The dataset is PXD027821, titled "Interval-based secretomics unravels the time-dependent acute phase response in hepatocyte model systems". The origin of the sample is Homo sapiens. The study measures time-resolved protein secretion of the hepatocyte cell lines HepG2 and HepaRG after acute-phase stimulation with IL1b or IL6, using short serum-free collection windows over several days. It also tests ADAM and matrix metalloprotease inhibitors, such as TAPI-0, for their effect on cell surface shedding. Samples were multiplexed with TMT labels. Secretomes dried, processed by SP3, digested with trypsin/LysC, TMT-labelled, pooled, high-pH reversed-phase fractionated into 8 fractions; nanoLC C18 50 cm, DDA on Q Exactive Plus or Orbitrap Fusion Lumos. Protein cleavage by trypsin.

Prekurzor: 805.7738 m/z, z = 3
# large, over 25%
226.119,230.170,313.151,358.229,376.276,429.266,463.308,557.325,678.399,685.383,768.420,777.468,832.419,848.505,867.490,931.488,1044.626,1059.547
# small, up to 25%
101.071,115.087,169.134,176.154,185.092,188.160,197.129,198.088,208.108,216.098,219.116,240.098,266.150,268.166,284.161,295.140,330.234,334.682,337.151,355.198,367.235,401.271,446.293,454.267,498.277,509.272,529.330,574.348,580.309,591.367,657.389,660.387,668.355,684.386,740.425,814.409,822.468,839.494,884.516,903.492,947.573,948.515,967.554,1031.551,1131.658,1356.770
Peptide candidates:
- [TMT6plex]-QAQQM[Oxidation]VQPQSPVAVSQSK[TMT6plex], 0.99
Modifications: a TMT 6/10/11-plex tag on the N-terminus, oxidation on M5 and a TMT 6/10/11-plex tag on K18
Monoisotopic mass: 2414.2993 Da
Error: +0.1 ppm
Bond coverage: 16 of 17
Protein: Fibronectin (FN1, P02751)
Observed mass: 2414.300 Da
Stretches of unproven order: P8-Q9
Assignments: 376.28 [y(1)], 463.31 [y(2)], 591.37 [y(3)], 678.40 [y(4)], 777.47 [y(5)], 848.51 [y(6)], 947.57 [y(7)], 1044.63 [y(8)], 1131.66 [y(9)], 1356.77 [y(11)], 358.23 [b(1)], 429.27 [b(2)], 557.33 [b(3)], 685.38 [b(4)], 832.42 [b(5)], 931.49 [b(6)], 1059.55 [b(7)], 660.39 [y(4)-H2O], 668.36 [b(4)-NH3], 768.42 [b(5)-CH4SO], 814.41 [b(5)-H2O], 867.49 [b(6)-CH4SO], 330.23 [a(1)], 401.27 [a(2)], 529.33 [a(3)], 657.39 [a(4)], 903.49 [a(6)], 1031.55 [a(7)], 169.13 [int(PV-CO)], 185.09 [int(SP)], 197.13 [int(PV)], 198.09 [int(QS-H2O)], 216.10 [int(QS)], 226.12 [int(QP)], 266.15 [int(SPV-H2O)], 268.17 [int(PVA)], 284.16 [int(SPV)], 295.14 [int(PQS-H2O)], 313.15 [int(PQS)], 355.20 [int(SPVA)], 367.24 [int(PVAV)], 454.27 [int(PVAVS)], 509.27 [int(PQSPV)], 580.31 [int(PQSPVA)], 101.07 [Imm-Q], 230.17 [whole tag]